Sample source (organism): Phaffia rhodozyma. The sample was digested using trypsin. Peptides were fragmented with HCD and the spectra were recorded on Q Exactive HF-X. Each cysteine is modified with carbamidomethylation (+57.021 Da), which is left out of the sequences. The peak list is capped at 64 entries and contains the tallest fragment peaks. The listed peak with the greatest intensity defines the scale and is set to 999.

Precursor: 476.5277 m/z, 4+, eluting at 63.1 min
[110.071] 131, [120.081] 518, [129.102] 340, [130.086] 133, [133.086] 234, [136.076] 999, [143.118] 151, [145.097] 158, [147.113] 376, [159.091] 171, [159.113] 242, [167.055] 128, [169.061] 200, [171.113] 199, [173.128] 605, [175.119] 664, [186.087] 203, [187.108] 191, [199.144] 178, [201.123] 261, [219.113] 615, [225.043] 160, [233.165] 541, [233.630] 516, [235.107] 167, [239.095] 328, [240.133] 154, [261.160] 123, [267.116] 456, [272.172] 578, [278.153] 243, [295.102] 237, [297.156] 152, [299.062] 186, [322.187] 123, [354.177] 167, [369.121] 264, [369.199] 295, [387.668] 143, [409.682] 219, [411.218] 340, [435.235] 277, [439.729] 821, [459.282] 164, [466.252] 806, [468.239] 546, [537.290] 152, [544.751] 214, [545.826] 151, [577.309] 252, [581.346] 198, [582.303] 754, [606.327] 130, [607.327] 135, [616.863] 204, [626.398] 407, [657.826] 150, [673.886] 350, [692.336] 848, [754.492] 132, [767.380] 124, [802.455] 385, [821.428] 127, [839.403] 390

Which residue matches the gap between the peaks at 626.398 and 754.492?
Gap of 128.094 observed, consistent with residue mass 128.095 for lysine (K).

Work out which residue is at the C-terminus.
Arginine [R].

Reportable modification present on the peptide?
Negative.

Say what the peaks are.
y1 (175.119); y5 (626.398); y15++ (802.455); y12++ (673.886); a2 (159.113); y11++ (616.863); y10++ (581.346); b2 (187.108); y9++ (545.826); y6 (754.492); imm(H) (110.071)

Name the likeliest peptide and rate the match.
  VSLGSLNAAAQHKPQLIR | near certain, 99%